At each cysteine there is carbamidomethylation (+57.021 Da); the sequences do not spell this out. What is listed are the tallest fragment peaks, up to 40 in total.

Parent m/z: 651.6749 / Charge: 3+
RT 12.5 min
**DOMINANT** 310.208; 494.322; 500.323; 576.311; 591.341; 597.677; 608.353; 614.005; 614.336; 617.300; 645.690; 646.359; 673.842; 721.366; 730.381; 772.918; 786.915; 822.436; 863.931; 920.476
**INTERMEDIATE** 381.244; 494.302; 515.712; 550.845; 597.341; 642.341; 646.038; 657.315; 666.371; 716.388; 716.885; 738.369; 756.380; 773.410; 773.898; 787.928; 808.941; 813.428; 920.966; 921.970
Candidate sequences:
#1 ILSKAKKDDTDDEIAKY	90%
Mods: none
Mass error: -3.8 ppm
Matched intensity: 47%
Backbone bonds with an ion: 8 of 16
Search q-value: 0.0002
Protein match: Calnexin (CANX, P27824)
Protein positions: 84-100
Order taken from the database: S3-K4, A5-T10, D12-E13, K16-Y17
Annotation: 494.302 [y4], 550.845 [b10 2+], 608.353 [b11 2+], 645.690 [precursor-H2O 3+], 657.315 [b12-NH3 2+], 721.366 [y6-NH3], 730.381 [b13 2+], 738.369 [y6], 756.380 [y13 2+], 786.915 [b14 2+], 813.428 [b15-H2O 2+], 822.436 [b15 2+], 863.931 [y15 2+], 920.476 [y16 2+], 920.966 [y16 2+ isotope]

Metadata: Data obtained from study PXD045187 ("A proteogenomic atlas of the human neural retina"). The sample was sourced from Homo sapiens. Recorded for this sample: material: neural retina; clinical group: healthy (no visual impairment). Proteins were subjected to digestion with chymotrypsin. Instrument | timsTOF Pro 2.